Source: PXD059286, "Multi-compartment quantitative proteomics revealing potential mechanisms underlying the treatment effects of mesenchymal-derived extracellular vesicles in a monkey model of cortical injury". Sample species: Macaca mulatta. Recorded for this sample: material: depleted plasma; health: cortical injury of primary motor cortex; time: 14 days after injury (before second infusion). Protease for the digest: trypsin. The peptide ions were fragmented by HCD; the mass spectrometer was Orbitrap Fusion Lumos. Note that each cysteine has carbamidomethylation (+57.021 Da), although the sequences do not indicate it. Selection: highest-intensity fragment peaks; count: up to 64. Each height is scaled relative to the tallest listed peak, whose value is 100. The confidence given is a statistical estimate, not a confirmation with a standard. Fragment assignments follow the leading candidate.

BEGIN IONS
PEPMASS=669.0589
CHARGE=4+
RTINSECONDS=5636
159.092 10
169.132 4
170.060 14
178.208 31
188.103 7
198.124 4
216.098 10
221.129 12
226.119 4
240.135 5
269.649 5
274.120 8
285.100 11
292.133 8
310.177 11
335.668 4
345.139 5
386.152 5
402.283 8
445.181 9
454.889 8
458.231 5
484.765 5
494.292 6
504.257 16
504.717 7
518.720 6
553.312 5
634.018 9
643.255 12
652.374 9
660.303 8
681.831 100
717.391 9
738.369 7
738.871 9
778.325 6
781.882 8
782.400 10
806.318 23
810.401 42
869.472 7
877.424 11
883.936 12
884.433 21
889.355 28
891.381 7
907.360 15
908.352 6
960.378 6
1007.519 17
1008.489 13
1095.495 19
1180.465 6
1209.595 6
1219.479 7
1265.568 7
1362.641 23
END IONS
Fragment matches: 402.283 y3 +RVK; 717.391 y6 +AED; 877.424 y7 +C; 1095.495 y9 +SM; 1362.641 y12 +PGL; 681.831 y12²⁺; 454.889 y12³⁺; 738.369 y13²⁺ +L; 781.882 y14²⁺ +S; 810.401 y15²⁺ +G; 883.936 y16²⁺ +F; 285.100 b2 +M[Oxidation]H; 643.255 b6; 806.318 b7 +Y; 907.360 b8 +T; 889.355 b8-H2O; 445.181 b8-H2O²⁺; 518.720 b9-H2O²⁺; 1180.465 b11-H2O; 778.325 a7; 738.871 y13²⁺ iso1; 884.433 y16²⁺ iso1
Match: M[Oxidation]HSVN[Deamidated]GYTFGSLPGLSMCAEDRVK
Confidence: fairly confident, 90%
Alternative assignments: none in contention
Modified residues: oxidation on M1 and deamidation on N5; Calculated monoisotopic mass: 2672.2033 Da; Explained intensity: 57%; Measured neutral mass: 2672.206 Da; Order not shown by the fragments: M1-H2, S3-G6, P13-L15, S16-M17, A19-D21, R22-K24